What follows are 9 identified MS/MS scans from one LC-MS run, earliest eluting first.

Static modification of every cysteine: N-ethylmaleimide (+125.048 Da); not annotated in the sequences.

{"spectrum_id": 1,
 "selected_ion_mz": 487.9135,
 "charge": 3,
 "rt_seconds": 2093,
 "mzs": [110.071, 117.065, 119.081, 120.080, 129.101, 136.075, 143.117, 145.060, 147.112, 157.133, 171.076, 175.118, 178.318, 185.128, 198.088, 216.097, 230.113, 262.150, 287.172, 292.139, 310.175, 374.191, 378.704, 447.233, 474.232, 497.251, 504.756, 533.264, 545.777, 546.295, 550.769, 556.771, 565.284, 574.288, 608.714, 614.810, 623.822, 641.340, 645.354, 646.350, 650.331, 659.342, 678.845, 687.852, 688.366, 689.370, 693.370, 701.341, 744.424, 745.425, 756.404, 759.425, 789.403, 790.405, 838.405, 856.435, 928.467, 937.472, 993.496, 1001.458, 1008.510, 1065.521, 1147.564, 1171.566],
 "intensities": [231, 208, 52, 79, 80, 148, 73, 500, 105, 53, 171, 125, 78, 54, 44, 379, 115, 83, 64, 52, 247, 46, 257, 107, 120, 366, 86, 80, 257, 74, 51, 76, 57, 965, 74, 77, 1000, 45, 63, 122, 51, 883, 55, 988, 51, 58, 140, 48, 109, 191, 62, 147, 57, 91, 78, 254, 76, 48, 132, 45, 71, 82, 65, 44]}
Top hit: SGAVGPHYFVHYK (0.99)
Calculated mass: 1460.7201 Da
Bonds covered: 12 of 12
Residues whose order the peaks leave open: none
Peak annotations:
147.11	y1
310.18	y2
447.23	y3
546.30	y4
693.37	y5
856.44	y6
993.50	y7
497.25	y7++
545.78	y8++
1147.56	y9
574.29	y9++
623.82	y10++
659.34	y11++
687.85	y12++
145.06	b2
216.10	b3
129.10	y1-H2O
198.09	b3-H2O
117.07	a2
292.14	GPH internal
110.07	imm(H)
120.08	imm(F)
136.08	imm(Y)

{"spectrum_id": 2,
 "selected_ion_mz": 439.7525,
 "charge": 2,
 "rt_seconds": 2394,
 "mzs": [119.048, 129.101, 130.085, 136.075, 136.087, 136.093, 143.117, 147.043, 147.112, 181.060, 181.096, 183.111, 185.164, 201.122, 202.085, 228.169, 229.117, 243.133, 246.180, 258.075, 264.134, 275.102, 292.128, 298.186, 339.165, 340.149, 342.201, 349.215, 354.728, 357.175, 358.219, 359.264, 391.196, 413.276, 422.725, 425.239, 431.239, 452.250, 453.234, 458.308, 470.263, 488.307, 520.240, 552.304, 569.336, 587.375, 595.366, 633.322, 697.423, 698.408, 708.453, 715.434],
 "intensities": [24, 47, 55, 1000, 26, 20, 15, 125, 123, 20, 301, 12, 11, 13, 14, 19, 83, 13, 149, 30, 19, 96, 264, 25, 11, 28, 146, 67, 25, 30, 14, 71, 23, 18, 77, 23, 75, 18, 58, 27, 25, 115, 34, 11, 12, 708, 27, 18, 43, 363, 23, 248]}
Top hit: YQVEIVK (0.99)
Calculated mass: 877.4909 Da
Bonds covered: 6 of 6
Residues whose order the peaks leave open: none
Peak annotations:
147.11	y1
246.18	y2
359.26	y3
488.31	y4
587.38	y5
715.43	y6
358.22	y6++
292.13	b2
391.20	b3
520.24	b4
633.32	b5
129.10	y1-H2O
130.09	y1-NH3
228.17	y2-H2O
697.42	y6-H2O
698.41	y6-NH3
349.22	y6-H2O++
275.10	b2-NH3
264.13	a2
431.24	parent-NH3++
201.12	VE-CO internal
229.12	VE internal
243.13	EI internal
339.17	QVE-H2O internal
342.20	VEI internal
357.18	QVE internal
470.26	QVEI internal
136.08	imm(Y)

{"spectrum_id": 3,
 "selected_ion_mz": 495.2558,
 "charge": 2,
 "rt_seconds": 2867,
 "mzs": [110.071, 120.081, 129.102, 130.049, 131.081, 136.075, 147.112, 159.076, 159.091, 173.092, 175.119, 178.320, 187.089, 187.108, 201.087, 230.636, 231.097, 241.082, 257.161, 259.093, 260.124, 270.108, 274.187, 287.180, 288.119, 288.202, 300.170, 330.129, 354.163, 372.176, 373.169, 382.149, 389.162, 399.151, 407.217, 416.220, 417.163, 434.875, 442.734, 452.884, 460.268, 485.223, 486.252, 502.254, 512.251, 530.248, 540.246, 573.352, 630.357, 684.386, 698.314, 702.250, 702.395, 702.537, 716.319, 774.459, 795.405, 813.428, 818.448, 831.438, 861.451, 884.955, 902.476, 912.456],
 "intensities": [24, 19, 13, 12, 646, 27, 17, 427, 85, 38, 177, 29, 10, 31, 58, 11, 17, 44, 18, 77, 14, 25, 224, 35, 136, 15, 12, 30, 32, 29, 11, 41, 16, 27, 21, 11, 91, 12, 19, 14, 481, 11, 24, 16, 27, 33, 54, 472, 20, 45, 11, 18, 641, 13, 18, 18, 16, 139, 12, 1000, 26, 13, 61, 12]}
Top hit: SAEELWVR (0.99)
Calculated mass: 988.4978 Da
Bonds covered: 7 of 7
Residues whose order the peaks leave open: none
Peak annotations:
175.12	y1
274.19	y2
460.27	y3
573.35	y4
287.18	y4++
702.40	y5
831.44	y6
416.22	y6++
902.48	y7
159.08	b2
288.12	b3
417.16	b4
530.25	b5
257.16	y2-NH3
684.39	y5-H2O
813.43	y6-H2O
407.22	y6-H2O++
442.73	y7-H2O++
270.11	b3-H2O
399.15	b4-H2O
698.31	b6-H2O
131.08	a2
260.12	a3
502.25	a5
486.25	parent-H2O++
173.09	AE-CO internal
201.09	AE internal
231.10	EE-CO internal
241.08	EE-H2O internal
259.09	EE internal
300.17	LW internal
330.13	AEE internal
372.18	EEL internal
159.09	imm(W)

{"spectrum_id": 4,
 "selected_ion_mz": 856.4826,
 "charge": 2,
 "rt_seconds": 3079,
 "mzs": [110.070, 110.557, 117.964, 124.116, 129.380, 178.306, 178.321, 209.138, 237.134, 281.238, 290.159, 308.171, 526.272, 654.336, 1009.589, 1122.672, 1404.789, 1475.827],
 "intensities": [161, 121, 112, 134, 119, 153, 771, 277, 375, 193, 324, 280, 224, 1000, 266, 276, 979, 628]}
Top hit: HVAPNAIIAPQQLSPR (0.90)
Calculated mass: 1710.9529 Da
Bonds covered: 4 of 15
Residues whose order the peaks leave open: H1-V2, P4-A6, I8-R16
Peak annotations:
1009.59	y9
1122.67	y10
1404.79	y13
1475.83	y14
237.13	b2
308.17	b3
290.16	b3-H2O
209.14	a2
110.07	imm(H)

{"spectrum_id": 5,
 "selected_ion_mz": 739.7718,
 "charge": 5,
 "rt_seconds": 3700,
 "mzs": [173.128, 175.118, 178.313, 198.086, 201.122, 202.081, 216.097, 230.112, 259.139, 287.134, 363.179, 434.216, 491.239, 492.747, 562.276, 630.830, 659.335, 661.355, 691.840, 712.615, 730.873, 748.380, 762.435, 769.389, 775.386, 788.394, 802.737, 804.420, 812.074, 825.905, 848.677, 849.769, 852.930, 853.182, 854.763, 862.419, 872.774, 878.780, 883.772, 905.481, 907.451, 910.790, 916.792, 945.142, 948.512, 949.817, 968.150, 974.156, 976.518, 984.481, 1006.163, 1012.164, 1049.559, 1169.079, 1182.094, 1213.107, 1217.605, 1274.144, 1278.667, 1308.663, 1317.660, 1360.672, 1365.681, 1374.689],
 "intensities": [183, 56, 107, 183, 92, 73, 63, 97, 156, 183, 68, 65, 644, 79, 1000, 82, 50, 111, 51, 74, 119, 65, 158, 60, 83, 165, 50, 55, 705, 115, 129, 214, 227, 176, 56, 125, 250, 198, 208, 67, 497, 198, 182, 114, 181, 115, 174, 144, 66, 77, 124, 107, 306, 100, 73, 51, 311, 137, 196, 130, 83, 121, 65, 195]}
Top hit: ASGAPPDSSLHIHPTAELGENGRPTVGAISNVAGAMGR (0.90)
Calculated mass: 3693.8282 Da
Bonds covered: 15 of 37
Residues whose order the peaks leave open: A1-G3, P5-I12, P14-E20, N21-G27, M36-G37
Peak annotations:
175.12	y1
363.18	y3
434.22	y4
491.24	y5
562.28	y6
775.39	y8
862.42	y9
1213.11	y25++
854.76	y26+++
216.10	b3
287.13	b4
984.48	b20++
883.77	b27+++
1360.67	b28++
907.45	b28+++
945.14	b29+++
974.16	b30+++
1012.16	b31+++
198.09	b3-H2O
825.91	b17-H2O++
259.14	a4

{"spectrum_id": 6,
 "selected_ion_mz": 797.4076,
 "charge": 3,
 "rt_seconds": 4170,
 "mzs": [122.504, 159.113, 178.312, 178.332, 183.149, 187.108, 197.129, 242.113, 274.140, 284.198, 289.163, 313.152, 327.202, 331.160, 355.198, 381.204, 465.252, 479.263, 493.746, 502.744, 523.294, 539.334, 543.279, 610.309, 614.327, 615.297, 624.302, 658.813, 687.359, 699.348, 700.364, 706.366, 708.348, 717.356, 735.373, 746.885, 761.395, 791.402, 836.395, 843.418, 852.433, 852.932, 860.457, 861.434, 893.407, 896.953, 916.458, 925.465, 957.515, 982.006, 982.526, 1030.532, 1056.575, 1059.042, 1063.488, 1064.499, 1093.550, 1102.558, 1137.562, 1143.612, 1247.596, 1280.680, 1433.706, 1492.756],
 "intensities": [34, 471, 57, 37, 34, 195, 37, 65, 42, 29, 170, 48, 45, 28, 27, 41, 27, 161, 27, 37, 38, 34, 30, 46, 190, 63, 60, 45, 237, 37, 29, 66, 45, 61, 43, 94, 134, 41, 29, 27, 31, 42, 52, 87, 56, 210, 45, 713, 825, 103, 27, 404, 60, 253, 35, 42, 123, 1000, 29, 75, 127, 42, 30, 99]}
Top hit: SVSGPLGAQTPDHSVPVFPLDNR (0.99)
Calculated mass: 2389.2026 Da
Bonds covered: 16 of 22
Residues whose order the peaks leave open: S1-V2, Q9-T10, P11-D12, P19-D21, N22-R23
Peak annotations:
289.16	y2
614.33	y5
761.40	y6
381.20	y6++
860.46	y7
957.52	y8
479.26	y8++
1056.58	y9
1143.61	y10
1280.68	y11
1492.76	y13
746.89	y13++
861.43	y15++
896.95	y16++
925.47	y17++
982.01	y18++
1030.53	y19++
1059.04	y20++
706.37	y20+++
1102.56	y21++
735.37	y21+++
187.11	b2
274.14	b3
331.16	b4
1247.60	b13
624.30	b13++
1433.71	b15
717.36	b15++
852.43	y15-H2O++
916.46	y17-H2O++
1093.55	y21-H2O++
313.15	b4-H2O
523.29	b6-H2O
615.30	b13-H2O++
658.81	b14-H2O++
708.35	b15-H2O++
159.11	a2
791.40	parent-H2O+++
197.13	VP internal
242.11	SGP internal
355.20	SGPL internal
852.93	y15-H2O++ M+1

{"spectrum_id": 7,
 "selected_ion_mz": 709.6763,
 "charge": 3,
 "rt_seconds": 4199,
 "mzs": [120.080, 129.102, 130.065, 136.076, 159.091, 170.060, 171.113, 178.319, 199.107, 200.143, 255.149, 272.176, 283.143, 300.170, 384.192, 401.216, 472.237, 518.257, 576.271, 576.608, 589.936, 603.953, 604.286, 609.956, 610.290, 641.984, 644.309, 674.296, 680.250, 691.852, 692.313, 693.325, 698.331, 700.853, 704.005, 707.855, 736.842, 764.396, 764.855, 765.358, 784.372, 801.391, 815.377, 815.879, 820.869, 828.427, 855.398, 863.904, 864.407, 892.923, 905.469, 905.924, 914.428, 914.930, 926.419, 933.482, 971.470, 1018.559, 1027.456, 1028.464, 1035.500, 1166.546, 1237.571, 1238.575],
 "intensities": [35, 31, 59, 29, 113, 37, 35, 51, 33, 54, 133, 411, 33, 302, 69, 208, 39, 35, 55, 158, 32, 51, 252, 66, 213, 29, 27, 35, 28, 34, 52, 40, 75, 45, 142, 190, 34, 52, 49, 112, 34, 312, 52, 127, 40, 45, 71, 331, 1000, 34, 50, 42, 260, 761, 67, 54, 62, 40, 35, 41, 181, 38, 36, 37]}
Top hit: WLTPTGSFAMPHPPQMSNK (0.90)
Calculated mass: 2126.0078 Da
Bonds covered: 8 of 18
Residues whose order the peaks leave open: W1-L2, G6-F8, P11-H12, P13-K19
Peak annotations:
801.39	y7
1035.50	y9
518.26	y9++
1166.55	y10
1237.57	y11
764.86	y14++
815.38	y15++
863.90	y16++
576.27	y16+++
914.43	y17++
609.96	y17+++
300.17	b2
401.22	b3
129.10	y1-H2O
784.37	y7-NH3
610.29	y11-H2O++
855.40	y16-NH3++
905.92	y17-NH3++
272.18	a2
704.01	parent-NH3+++
171.11	TP-CO internal
199.11	TP internal
120.08	imm(F)
159.09	imm(W)
1238.58	y11 M+1

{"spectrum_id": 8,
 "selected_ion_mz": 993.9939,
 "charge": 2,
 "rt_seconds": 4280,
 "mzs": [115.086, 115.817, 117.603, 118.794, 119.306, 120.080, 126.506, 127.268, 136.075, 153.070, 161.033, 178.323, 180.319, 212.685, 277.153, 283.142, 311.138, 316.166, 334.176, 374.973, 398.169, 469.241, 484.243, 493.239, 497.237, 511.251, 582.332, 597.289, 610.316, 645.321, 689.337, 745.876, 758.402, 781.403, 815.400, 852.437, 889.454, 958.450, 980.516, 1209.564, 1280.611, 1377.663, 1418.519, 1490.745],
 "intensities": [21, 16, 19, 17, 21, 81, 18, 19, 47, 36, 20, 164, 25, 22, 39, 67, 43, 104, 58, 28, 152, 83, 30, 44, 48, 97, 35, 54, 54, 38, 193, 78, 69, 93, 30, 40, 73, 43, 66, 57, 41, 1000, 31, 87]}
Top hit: VSFYLPANDQAALGYTEK (0.99)
Calculated mass: 1985.9735 Da
Bonds covered: 9 of 17
Residues whose order the peaks leave open: V1-F3, N8-D9, A12-L13, G14-K18
Peak annotations:
597.29	y5
781.40	y7
852.44	y8
980.52	y9
1209.56	y11
1280.61	y12
1377.66	y13
689.34	y13++
1490.75	y14
745.88	y14++
334.18	b3
497.24	b4
610.32	b5
316.17	b3-H2O
469.24	a4
277.15	YL internal
283.14	PAN internal
311.14	FY internal
398.17	SFY internal
511.25	SFYL internal
120.08	imm(F)
136.08	imm(Y)

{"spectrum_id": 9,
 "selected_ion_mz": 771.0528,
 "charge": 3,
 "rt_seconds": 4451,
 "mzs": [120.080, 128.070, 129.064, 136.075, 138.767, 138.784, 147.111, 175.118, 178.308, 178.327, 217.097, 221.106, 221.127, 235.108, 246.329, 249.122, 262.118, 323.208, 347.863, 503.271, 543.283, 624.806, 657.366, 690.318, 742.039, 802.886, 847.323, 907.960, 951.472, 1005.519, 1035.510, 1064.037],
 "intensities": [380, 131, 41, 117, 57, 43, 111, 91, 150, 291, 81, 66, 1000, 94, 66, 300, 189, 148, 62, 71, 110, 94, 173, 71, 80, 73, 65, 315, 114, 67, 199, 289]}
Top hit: SPGPASPLLGADQDAFDFPRPR (0.90)
Calculated mass: 2310.1393 Da
Bonds covered: 9 of 21
Residues whose order the peaks leave open: P4-A5, P7-L8, L9-D12, Q13-D14, A15-P21
Peak annotations:
175.12	y1
1005.52	y8
503.27	y8++
624.81	y10++
802.89	y14++
907.96	y16++
951.47	y17++
1035.51	y19++
1064.04	y20++
742.04	y21+++
120.08	imm(F)

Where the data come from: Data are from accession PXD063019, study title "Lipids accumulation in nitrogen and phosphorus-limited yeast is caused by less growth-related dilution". Organisms in this study: Yarrowia lipolytica and Rhodotorula toruloides. Experimental condition: strain: IFO0880; material: cells; method: label-free data-dependent acquisition, Orbitrap Fusion Lumos. Proteolysis: trypsin. The fragmentation method was HCD.